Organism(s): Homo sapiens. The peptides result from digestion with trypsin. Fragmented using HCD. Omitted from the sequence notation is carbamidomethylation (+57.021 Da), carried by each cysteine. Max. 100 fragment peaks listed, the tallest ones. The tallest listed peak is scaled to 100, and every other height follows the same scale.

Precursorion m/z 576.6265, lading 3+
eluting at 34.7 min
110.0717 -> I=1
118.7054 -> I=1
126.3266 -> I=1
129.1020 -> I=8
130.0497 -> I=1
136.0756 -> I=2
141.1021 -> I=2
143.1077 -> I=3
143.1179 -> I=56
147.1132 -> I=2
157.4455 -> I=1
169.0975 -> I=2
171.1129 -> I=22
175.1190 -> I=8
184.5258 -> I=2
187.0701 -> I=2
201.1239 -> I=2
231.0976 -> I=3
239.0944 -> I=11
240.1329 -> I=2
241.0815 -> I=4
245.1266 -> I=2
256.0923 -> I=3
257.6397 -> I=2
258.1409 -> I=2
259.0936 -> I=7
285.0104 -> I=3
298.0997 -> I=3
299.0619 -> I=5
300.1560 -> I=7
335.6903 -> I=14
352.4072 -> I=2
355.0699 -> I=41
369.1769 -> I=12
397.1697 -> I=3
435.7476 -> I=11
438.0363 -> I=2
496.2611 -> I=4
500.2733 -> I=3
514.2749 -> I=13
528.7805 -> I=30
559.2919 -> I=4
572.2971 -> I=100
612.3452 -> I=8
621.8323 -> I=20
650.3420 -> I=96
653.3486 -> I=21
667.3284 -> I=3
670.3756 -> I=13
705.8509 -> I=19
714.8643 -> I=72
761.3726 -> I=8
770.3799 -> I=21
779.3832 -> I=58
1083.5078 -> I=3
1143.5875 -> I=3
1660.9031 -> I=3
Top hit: GLEEGVSGESLPGAGGRR 0.99
Molecular formula: C70H118N24O27; Monoisotopic mass: 1726.8598 Da; Precursor error: -1.2 ppm; Share of listed intensity explained: 79%; Protein: Codanin-1 (CDAN1, Q8IWY9); Position in protein: 135-152; Taxon: Homo sapiens; Observed mass: 1726.858 Da
Peaks accounted for: 143.12 a2; 171.11 b2; 175.12 y1; 187.07 int(EG); 201.12 int(SL); 231.10 int(EE-CO); 241.08 int(EE-H2O); 259.09 int(EE); 300.16 b3; 335.69 y7++; 435.75 y9++; 496.26 int(PGAGGR); 500.27 y10++; 528.78 y11++; 572.30 y12++; 621.83 y13++; 650.34 y14++; 653.35 y7-NH3; 670.38 y7; 705.85 y15-H2O++; 714.86 y15++; 770.38 y16-H2O++; 779.38 y16++; 1143.59 y12